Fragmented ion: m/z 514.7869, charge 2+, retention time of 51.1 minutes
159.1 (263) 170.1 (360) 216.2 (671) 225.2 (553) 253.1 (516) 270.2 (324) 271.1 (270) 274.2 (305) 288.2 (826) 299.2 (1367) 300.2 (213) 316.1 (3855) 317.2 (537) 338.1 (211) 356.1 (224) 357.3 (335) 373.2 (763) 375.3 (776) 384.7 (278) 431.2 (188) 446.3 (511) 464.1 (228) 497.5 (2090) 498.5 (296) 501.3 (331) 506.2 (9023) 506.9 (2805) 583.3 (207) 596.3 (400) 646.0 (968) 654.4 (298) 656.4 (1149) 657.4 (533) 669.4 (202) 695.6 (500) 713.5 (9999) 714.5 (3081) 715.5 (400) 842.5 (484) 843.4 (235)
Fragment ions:
m/z 274.2: y2
m/z 375.3: y3
m/z 446.3: y4
m/z 656.4: y6
m/z 713.5: y7
m/z 842.5: y8
m/z 316.1: b2
m/z 373.2: b3
m/z 583.3: b5
m/z 654.4: b6
m/z 299.2: b2-NH3
m/z 288.2: a2
m/z 506.2: precursor-H2O++
m/z 657.4: y6 iso1
m/z 714.5: y7 iso1
m/z 843.4: y8 iso1
Peptide call: WEGPLATVR (secure)
Modifications: none
Calculated monoisotopic mass: 1027.5451 Da
Precursor mass error: +13.8 ppm
Matched intensity: 72%
Measured neutral mass: 1027.559 Da
Residues the ladder does not order: P4-L5, V8-R9

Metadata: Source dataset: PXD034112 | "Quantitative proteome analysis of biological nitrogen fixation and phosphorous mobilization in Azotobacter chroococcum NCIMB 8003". Recorded for this sample: organism: Azotobacter chroococcum; strain: NCIMB 8003; material: cells. Protease used: trypsin. The measurements used Orbitrap Fusion as the mass spectrometer and CID for fragmentation. Expect fragment mass errors of up to 0.5 m/z.